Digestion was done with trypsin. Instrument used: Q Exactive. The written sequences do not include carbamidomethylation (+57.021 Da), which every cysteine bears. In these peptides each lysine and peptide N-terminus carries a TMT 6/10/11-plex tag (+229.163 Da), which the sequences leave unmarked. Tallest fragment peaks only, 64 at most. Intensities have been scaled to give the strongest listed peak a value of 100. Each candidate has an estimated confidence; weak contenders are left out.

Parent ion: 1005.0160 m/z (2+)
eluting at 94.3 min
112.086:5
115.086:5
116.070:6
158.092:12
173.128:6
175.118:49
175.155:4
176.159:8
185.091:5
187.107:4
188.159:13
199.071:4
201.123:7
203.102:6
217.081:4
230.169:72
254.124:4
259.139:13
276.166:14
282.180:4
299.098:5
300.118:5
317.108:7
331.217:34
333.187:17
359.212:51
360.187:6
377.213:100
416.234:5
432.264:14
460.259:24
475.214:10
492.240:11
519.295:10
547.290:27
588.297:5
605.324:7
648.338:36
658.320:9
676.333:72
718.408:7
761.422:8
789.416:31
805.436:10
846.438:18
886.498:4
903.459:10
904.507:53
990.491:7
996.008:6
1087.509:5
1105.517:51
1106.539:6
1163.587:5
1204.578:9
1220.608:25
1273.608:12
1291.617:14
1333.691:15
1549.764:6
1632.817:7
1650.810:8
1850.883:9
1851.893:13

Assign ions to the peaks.
112.086 -> imm. R-NH3; 158.092 -> y1-NH3; 173.128 -> internal SI-CO; 175.118 -> y1; 185.091 -> internal TT-H2O; 187.107 -> internal VS; 199.071 -> internal SE-H2O; 201.123 -> internal SI; 203.102 -> internal TT; 217.081 -> internal SE; 230.169 -> cleaved tag; 259.139 -> y2-NH3; 276.166 -> y2; 317.108 -> internal GGSD; 331.217 -> a1; 359.212 -> b1; 360.187 -> y3-NH3; 377.213 -> y3; 432.264 -> a2; 460.259 -> b2; 475.214 -> y4-NH3; 492.240 -> y4; 519.295 -> a3; 547.290 -> b3; 588.297 -> y5-NH3; 605.324 -> y5; 648.338 -> a4; 658.320 -> b4-H2O; 676.333 -> b4; 718.408 -> y6; 761.422 -> a5; 789.416 -> b5; 805.436 -> y7; 846.438 -> b6; 886.498 -> y8-H2O; 903.459 -> b7; 904.507 -> y8; 990.491 -> b8; 996.008 -> prec-H2O^2+; 1087.509 -> b9-H2O; 1105.517 -> b9; 1163.587 -> y11; 1204.578 -> b10; 1220.608 -> y12; 1273.608 -> b11-H2O; 1291.617 -> b11; 1333.691 -> y13; 1549.764 -> y15; 1632.817 -> b14; 1650.810 -> y16

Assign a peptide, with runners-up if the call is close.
{"ETSELGGSDVSILDTTR": "very strong"}

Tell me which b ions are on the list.
b1, b2, b3, b4, b5, b6, b7, b8, b9, b10, b11 and b14.

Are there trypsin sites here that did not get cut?
The peptide contains none.

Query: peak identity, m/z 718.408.
The m/z 718.408 peak is y6, meaning the last 6 residues (ILDTTR), charge 1+.